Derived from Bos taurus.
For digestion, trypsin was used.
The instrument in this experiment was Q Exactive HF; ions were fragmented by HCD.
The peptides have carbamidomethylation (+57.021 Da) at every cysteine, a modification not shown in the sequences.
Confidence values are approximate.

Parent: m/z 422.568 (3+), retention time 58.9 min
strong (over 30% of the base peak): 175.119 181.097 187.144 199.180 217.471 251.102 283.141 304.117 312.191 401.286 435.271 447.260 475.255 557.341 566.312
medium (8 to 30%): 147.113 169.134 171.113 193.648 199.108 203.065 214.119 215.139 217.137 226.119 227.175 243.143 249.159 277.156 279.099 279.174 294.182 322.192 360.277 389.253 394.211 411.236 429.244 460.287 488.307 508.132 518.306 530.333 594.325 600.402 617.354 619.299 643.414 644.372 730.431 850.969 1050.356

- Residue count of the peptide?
  Number of residues: 11.

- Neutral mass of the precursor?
  1264.682 Da, from (m/z − 1.00728) × 3.

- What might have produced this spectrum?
  PTIYFSPANKK
Conf.: 0.99

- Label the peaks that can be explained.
  147.11: y1; 389.25: y3; 460.29: y4; 557.34: y5; 279.17: y5^2; 644.37: y6; 199.11: b2; 312.19: b3; 475.26: b4; 181.10: b2-H2O; 294.18: b3-H2O; 171.11: a2; 447.26: a4; 283.14: int. PAN; 411.24: int. PANK

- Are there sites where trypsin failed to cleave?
  The sequence shows 1: after K10.